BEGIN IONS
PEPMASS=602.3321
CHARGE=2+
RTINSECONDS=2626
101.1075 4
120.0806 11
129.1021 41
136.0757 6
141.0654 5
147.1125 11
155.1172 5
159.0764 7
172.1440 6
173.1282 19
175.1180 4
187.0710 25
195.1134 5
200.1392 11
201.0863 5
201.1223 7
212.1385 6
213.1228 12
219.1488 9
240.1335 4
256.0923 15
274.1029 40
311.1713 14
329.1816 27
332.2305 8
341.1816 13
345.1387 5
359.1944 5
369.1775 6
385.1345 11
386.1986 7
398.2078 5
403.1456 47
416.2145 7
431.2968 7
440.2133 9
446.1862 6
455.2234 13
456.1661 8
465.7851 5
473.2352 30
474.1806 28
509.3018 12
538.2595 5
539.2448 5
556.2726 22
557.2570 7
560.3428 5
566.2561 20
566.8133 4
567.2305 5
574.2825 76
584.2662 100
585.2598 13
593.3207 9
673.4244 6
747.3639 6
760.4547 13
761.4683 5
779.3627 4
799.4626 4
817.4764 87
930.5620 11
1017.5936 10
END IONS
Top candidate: ADSIGSIEVGKK
Reliability: 99%
Modified residues: none | Molecular formula: C51H90N14O19 | Calculated mass: 1202.6507 Da | Precursor error: -0.8 ppm | Bonds covered: 10 of 11 | Source protein: Imidazolonepropionase (hutI, A0A6N2RDH4)
Annotation: 147.1125 -> y1+, 332.2305 -> y3+, 431.2968 -> y4+, 560.3428 -> y5+, 673.4244 -> y6+, 760.4547 -> y7+, 817.4764 -> y8+, 930.5620 -> y9+, 465.7851 -> y9++, 1017.5936 -> y10+, 509.3018 -> y10++, 566.8133 -> y11++, 187.0710 -> b2+, 274.1029 -> b3+, 129.1021 -> y1-H2O+, 799.4626 -> y8-H2O+, 256.0923 -> b3-H2O+, 369.1775 -> b4-H2O+, 159.0764 -> a2+, 593.3207 -> parent-H2O++, 101.1075 -> imm. K

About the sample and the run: The digesting enzyme was trypsin. Data were collected with HCD fragmentation on Orbitrap Exploris 480.